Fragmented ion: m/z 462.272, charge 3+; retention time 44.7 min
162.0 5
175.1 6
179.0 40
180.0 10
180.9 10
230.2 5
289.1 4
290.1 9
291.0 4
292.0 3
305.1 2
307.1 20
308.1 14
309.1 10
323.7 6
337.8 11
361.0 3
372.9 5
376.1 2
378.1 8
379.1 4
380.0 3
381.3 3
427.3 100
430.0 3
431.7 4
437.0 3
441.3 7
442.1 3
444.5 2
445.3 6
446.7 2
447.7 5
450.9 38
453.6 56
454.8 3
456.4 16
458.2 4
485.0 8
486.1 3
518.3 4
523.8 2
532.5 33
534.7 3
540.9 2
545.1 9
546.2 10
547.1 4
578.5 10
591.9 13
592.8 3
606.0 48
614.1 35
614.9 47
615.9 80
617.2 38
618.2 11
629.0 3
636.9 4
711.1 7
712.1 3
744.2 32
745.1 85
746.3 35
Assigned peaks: 175.1 y1, 337.8 b2^2, 450.9 b4^2, 456.4 p-H2O^3, 532.5 b5^2, 606.0 b6^2, 614.1 y4
Possible peptides:
1. (tmt)-SK(tmt)PEYFR (0.98)
Mods: a TMT 6/10/11-plex tag on the N-terminus and a TMT 6/10/11-plex tag on K2
Elemental formula: C59[13C]8H103N13[15N]2O16
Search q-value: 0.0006
Taxon: Mus musculus
Residues whose order the peaks leave open: S1-K2

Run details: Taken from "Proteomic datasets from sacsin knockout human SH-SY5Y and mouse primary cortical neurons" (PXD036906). The origin of the sample is Mus musculus. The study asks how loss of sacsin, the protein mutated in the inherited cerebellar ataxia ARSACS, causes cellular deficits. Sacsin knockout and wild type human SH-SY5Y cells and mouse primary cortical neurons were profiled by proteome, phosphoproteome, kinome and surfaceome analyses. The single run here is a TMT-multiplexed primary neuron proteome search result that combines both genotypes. Digestion of the proteins employed trypsin. Dissociation method: CID. MS2 resolution: low (0.5 m/z tolerance).